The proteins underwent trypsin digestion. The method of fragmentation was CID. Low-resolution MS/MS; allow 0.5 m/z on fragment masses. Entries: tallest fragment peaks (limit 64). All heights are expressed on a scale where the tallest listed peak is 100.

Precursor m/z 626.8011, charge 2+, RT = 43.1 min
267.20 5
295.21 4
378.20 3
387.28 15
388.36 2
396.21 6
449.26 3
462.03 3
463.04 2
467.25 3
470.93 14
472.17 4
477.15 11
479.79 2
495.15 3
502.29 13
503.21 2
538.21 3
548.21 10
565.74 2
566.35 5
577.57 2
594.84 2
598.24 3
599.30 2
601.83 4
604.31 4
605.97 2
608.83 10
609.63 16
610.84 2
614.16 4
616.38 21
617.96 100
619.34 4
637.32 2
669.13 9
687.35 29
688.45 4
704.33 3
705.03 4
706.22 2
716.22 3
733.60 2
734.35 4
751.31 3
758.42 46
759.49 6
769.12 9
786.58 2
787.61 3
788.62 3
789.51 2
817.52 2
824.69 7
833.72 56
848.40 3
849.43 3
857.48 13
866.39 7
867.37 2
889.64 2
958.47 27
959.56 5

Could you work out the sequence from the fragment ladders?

Converting the precursor at m/z 626.8011 (2+) to neutral mass gives 1251.588 Da.

With water plus a proton (19.018) as the starting point, the y ladder from the C-terminus reads:
y? 387.28: +368.26 = a stretch of undetermined residues
y? 502.29: +115.01 = D
y? 616.38: +114.09 = N
y? 687.35: +70.97 = A
y? 758.42: +71.07 = A
y? 857.48: +99.06 = V
y? 958.47: +100.99 = T
MH+ - last y ion: 294.12 = a gap that may be F + F, or F + M(+15.99), or M + Y, or M(+15.99) + M(+15.99) (this step gives no order)

b series, read from the N-terminus, starting from a proton (1.007):
b2 295.21: +294.20 = a gap that may be F + F, or F + M(+15.99), or M + Y, or M(+15.99) + M(+15.99) (this step gives no order)
b3 396.21: +101.00 = T
b5 566.35: +170.14 = a gap that may be A + V, or G + L/I (this step gives no order)
b? 866.39: +300.04 = a gap that may be H + Y, or N + W (this step gives no order)
Step from the final b ion to the whole peptide (MH+ - H2O): 368.19 = a stretch of undetermined residues

Sequence with mass gaps: {294.20}TVAAND{368.26}.

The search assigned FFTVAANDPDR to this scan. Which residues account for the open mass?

FF weighs 294.137, for the gap of 294.20.
PDR weighs 368.181, for the gap of 368.26.
The peptide's calculated mass is 1251.588 Da.

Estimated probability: 99%
Marked peaks: 267.20 -> a2, 295.21 -> b2, 378.20 -> b3-H2O, 387.28 -> y3, 388.36 -> y3 isotope, 396.21 -> b3, 467.25 -> a4, 470.93 -> y9-H2O++, 477.15 -> b4-H2O, 502.29 -> y4, 503.21 -> y4 isotope, 566.35 -> b5, 598.24 -> y5-H2O, 616.38 -> y5, 617.96 -> precursor-H2O++, 619.34 -> b6-H2O, 687.35 -> y6, 688.45 -> y6 isotope, 734.35 -> b7-NH3, 758.42 -> y7, 759.49 -> y7 isotope, 848.40 -> b8-H2O, 849.43 -> b8-NH3, 857.48 -> y8, 866.39 -> b8, 867.37 -> b8 isotope, 958.47 -> y9, 959.56 -> y9 isotope